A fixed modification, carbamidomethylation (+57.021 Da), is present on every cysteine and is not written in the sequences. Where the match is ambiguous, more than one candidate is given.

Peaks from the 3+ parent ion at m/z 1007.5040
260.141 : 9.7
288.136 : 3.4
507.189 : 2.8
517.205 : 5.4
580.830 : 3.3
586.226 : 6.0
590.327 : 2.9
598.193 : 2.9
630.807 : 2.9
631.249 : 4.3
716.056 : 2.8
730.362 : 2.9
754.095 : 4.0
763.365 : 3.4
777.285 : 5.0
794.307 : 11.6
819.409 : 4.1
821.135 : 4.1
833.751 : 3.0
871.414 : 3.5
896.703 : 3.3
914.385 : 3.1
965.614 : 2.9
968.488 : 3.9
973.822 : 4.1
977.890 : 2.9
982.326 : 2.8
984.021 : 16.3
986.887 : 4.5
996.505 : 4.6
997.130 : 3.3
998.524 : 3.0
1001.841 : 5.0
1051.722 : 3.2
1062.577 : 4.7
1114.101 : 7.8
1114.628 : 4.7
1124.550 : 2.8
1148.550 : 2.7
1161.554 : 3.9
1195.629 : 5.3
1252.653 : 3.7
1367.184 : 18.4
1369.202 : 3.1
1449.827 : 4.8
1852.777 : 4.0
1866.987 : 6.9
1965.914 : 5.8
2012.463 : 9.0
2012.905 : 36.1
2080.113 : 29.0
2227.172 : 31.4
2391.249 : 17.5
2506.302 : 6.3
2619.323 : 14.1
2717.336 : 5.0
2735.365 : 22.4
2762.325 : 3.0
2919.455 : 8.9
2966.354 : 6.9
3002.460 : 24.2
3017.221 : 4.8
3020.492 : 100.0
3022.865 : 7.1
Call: TWNDNYFITETQSFLSKEEADKILK (very likely, 90%)
PTMs: none
Calculated monoisotopic mass: 3019.4815 Da
Explained intensity: 51%
Residues whose order the peaks leave open: T9-L15, S16-K25
Fragment ions: 580.830: y10^2+ | 984.021: y17^2+ | 2080.113: y18 +I | 2227.172: y19 +F | 1114.101: y19^2+ | 1195.629: y20^2+ +Y | 1252.653: y21^2+ +N | 2619.323: y22 +D | 1367.184: y23^2+ +N | 2919.455: y24 +W | 973.822: y24^3+ | 288.136: b2 +TW | 517.205: b4 +ND | 631.249: b5 +N | 794.307: b6 +Y | 777.285: b6-NH3 | 260.141: a2 | 3020.492: precursor

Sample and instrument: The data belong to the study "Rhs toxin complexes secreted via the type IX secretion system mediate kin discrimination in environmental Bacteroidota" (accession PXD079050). The material is from Chryseobacterium nematophagum. Sample details: material: culture supernatant (secreted proteins); time: overnight culture; extract: TCA precipitation. Proteins were cut into peptides with trypsin. Measurements were performed with timsTOF HT as the instrument.